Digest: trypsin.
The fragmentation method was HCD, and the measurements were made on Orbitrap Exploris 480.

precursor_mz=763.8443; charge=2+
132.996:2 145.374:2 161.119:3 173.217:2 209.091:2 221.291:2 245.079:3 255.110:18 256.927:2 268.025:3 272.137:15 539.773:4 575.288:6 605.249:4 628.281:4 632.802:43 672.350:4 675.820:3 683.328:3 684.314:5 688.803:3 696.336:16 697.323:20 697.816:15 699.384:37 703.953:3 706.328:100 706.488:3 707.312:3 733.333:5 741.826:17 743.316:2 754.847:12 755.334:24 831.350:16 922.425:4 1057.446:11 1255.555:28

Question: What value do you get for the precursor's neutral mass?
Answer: Neutral mass: 1525.674 Da; formula: (m/z − 1.00728) × 2.

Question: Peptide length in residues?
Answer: Number of residues: 13.

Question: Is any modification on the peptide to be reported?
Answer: No, none.

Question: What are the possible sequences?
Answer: DRPTPEPERADED [99%]

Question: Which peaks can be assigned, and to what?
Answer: 605.249 (y5); 831.350 (y7); 1057.446 (y9); 1255.555 (y11); 628.281 (y11(2+)); 706.328 (y12(2+)); 272.137 (b2); 696.336 (b6); 922.425 (b8); 539.773 (b9(2+)); 575.288 (b10(2+)); 632.802 (b11(2+)); 697.323 (b12(2+)); 245.079 (y2-H2O); 697.816 (y12-NH3(2+)); 255.110 (b2-NH3); 688.803 (b12-NH3(2+)); 754.847 (p-H2O(2+)); 755.334 (p-NH3(2+))

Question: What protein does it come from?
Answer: Uncharacterized protein (C3Y92_13665, A0A4V0YR14, Solidesulfovibrio carbinolicus), residues 82 to 94.

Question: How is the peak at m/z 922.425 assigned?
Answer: The peak at m/z 922.425 is b8: the first 8 residues (DRPTPEPE), charge 1+.

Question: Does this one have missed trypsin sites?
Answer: 1, namely after R9.

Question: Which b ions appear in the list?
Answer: b2, b6, b8, b9, b10, b11 and b12.